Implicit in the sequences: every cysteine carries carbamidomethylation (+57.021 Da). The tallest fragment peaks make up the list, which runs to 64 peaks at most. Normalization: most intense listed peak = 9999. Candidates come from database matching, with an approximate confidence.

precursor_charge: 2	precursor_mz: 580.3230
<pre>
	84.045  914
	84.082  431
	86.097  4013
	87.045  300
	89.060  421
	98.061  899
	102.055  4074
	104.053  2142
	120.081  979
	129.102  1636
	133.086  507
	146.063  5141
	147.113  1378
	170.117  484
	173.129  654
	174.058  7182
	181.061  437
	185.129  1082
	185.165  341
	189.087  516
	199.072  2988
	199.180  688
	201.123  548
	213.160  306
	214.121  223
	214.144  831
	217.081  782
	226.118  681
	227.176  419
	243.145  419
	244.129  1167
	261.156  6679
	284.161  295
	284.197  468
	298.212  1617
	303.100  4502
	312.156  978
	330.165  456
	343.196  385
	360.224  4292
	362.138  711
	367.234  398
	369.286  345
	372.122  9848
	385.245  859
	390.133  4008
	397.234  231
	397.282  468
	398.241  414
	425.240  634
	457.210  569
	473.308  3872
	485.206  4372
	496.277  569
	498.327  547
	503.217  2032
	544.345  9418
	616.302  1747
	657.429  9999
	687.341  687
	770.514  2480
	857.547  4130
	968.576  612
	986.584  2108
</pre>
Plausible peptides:
  [+42.0106]-MESLIALVNK	near certain, 99%
Chemical formula: C51H90N12O16S
Error: -0.3 ppm
Share of listed intensity explained: 93%
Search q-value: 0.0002
Measured neutral mass: 1158.631 Da
Residues whose order the peaks leave open: none
Assignments:
  147.113 y1
  261.156 y2
  360.224 y3
  473.308 y4
  544.345 y5
  657.429 y6
  770.514 y7
  857.547 y8
  986.584 y9
  174.058 b1
  303.100 b2
  390.133 b3
  503.217 b4
  616.302 b5
  687.341 b6
  129.102 y1-H2O
  243.145 y2-H2O
  244.129 y2-NH3
  343.196 y3-NH3
  968.576 y9-H2O
  372.122 b3-H2O
  485.206 b4-H2O
  146.063 a1
  362.138 a3
  173.129 internal-SL-CO
  185.129 internal-IA
  185.165 internal-LV-CO
  189.087 internal-ES-CO
  199.072 internal-ES-H2O
  199.180 internal-LI-CO
  201.123 internal-SL
  213.160 internal-LV
  214.121 internal-VN
  217.081 internal-ES
  227.176 internal-LI
  284.197 internal-ALV
  298.212 internal-LIA
  312.156 internal-ESL-H2O
  330.165 internal-ESL
  385.245 internal-SLIA
  397.282 internal-IALV
  398.241 internal-ALVN
  84.045 imm. E-H2O
  84.082 imm. K-NH3
  86.097 imm. L/I
  102.055 imm. E
  104.053 imm. M

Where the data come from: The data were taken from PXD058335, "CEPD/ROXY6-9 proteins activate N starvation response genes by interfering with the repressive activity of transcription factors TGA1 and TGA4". Source organism: Arabidopsis thaliana. Digestion was done with trypsin. Which instrument? Q Exactive HF. Peaks come from MaxQuant's processed lists, in which most multiply charged fragments are given as 1+.